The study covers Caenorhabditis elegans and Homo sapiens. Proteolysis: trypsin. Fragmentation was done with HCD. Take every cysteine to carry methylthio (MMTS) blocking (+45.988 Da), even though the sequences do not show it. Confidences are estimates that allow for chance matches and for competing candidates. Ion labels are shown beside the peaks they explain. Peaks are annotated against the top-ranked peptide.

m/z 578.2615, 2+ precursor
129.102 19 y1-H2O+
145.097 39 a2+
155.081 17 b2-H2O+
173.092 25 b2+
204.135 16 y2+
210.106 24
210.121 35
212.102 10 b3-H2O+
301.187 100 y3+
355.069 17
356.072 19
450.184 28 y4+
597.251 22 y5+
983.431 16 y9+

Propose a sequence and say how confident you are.
ATGSEIFCPGK
How sure: 0.99

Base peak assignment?
m/z 301.187, ion y3+, the last 3 residues (PGK), charge 1+.

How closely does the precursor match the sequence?
With a calculated m/z of 578.2623, the error comes to -1.4 ppm.

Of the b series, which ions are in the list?
b2.